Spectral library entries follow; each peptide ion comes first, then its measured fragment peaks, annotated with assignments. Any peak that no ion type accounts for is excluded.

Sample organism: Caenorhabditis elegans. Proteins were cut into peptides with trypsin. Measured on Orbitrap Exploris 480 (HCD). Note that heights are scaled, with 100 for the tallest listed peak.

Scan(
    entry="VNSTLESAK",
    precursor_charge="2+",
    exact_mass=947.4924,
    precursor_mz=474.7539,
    mass_to_charge=[129.101,147.112,186.123,197.091,214.117,218.147,305.181,416.214,416.709,434.223,466.233,547.305,648.351,735.384,831.421,832.398,849.429],
    height=[25,13,13,26,38,5,30,13,5,16,10,36,25,100,11,35,64],
    assignment=["y1-H2O","y1","a2","b2-NH3","b2","y2","y3","y4-H2O","y8-NH3^2","y4","prec-NH3^2","y5","y6","y7","y8-H2O","y8-NH3","y8"]
)
Confidence: 0.99

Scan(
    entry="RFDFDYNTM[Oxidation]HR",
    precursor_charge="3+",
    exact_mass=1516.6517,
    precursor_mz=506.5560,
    mass_to_charge=[120.080,136.075,175.118,280.633,312.177,395.214,419.202,459.212,496.260,500.885,501.220,560.257,566.270,610.305,657.279,664.271,674.302,681.296,958.401],
    height=[32,100,30,6,13,9,34,9,21,8,10,12,22,15,9,6,14,92,7],
    assignment=["immonium F","immonium Y","y1","y4^2","y2","y3-CH4SO","b3","y3","y4-CH4SO","prec-NH3^3","prec-NH3^3 iso1","y4","b4","y5-CH4SO","y5-NH3","b5-NH3","y5","b5","b7"]
)
Confidence: 0.99